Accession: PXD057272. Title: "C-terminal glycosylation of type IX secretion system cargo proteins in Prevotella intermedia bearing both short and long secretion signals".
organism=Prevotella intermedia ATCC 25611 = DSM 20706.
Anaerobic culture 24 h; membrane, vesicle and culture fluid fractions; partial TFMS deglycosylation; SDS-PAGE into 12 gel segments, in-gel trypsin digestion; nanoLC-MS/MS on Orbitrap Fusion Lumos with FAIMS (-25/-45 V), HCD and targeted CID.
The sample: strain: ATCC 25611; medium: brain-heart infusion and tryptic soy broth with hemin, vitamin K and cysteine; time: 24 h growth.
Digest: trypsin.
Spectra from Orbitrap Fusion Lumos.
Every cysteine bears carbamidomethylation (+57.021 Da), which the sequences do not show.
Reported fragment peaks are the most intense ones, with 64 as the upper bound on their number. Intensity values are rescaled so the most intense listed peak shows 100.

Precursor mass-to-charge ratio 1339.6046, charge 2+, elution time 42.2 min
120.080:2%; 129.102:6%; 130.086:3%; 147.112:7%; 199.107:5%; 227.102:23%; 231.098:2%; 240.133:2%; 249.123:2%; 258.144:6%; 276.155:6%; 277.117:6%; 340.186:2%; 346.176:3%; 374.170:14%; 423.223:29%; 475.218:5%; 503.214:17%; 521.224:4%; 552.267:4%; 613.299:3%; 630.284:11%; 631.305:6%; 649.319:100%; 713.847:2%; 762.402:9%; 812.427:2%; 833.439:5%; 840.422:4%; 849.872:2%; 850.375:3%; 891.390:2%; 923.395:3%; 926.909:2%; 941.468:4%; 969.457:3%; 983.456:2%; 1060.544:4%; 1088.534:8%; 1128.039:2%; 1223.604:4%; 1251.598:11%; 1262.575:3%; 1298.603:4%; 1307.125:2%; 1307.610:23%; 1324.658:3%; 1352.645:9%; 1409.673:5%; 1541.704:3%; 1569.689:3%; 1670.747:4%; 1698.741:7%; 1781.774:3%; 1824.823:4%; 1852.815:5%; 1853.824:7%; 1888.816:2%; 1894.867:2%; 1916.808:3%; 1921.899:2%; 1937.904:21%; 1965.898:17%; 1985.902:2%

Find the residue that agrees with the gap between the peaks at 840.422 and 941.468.
Difference 101.046, in line with threonine (T) (residue mass 101.048).

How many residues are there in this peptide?
Peptide length = 22 residues.

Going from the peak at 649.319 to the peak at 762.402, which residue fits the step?
A residue mass of 113.084, that of leucine or isoleucine (L/I), matches the observed gap of 113.083.

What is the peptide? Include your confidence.
TEENRPLTFYTGCEM(+15.99)ALPEFEK (confidence 99%)

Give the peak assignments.
y(5)	649.319
y(3)	423.223
parent-CH4SO^2	1307.610
internal-PE	227.102
internal-PEFE	503.214
b(17)-CH4SO	1965.898
internal-PEF	374.170
b(5)	630.284
b(10)	1251.598
b(11)	1352.645
y(6)	762.402
b(9)	1088.534
y(1)	147.112
b(14)	1698.741
b(16)-CH4SO+i	1853.824
y(2)	276.155
y(1)-H2O	129.102
y(5)-H2O	631.305
y(2)-H2O	258.144
internal-EF	277.117
b(12)	1409.673
b(16)-CH4SO	1852.815
y(7)	833.439
internal-PE-CO	199.107
a(14)	1670.747
y(4)	552.267
b(7)	840.422
a(9)	1060.544
a(10)	1223.604
b(8)	941.468
b(14)^2+i	850.375
b(13)	1569.689
a(11)	1324.658
y(1)-NH3	130.086
a(13)	1541.704
b(15)-CH4SO	1781.774
b(15)^2	923.395
b(16)	1916.808
y(11)-CH4SO	1262.575
a(7)	812.427
immonium F	120.080
b(14)^2	849.872
a(16)	1888.816
b(2)	231.098
internal-LPE	340.186
internal-TF	249.123